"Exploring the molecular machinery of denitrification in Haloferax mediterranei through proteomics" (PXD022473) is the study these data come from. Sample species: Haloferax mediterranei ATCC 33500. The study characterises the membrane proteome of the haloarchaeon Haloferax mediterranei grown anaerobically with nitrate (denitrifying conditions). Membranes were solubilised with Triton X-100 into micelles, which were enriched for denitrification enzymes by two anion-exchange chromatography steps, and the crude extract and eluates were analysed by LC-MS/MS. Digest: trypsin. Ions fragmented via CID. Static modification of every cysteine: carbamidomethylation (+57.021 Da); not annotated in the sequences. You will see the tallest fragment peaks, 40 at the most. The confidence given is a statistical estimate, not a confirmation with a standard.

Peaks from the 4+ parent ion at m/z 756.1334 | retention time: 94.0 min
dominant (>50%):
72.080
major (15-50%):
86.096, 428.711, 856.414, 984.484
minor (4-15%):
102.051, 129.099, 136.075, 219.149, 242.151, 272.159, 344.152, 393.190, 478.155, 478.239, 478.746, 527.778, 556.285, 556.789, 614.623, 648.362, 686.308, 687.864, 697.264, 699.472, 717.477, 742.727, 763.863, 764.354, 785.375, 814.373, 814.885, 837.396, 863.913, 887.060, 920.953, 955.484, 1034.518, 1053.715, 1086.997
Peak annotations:
ion	m/z
y15^2	763.863
y16^2	814.373
y17^2	863.913
y20^2	984.484
b6	686.308
b7	785.375
b7^2	393.190
b8	856.414
b8^2	428.711
b9	955.484
b9^2	478.239
b10^2	527.778
b11^2	556.285
y3-NH3	272.159
internal-AVA	242.151
imm(V)	72.080
imm(L/I)	86.096
b11^2 isotope	556.789
Best match: RDDIDAVAVVGAIVTGDTNHDEVIADAAAK (prob. 0.90)
Chemical formula: C127H209N37O48 | Theoretical neutral mass: 3020.5051 Da | Source protein: 6,7-dimethyl-8-ribityllumazine synthase (ribH, I3R380) | Location: 56-85 | Organism: Haloferax mediterranei | Precursor neutral mass: 3020.504 Da | Residues the ladder does not order: R1-A6, A12-I13, G16-K30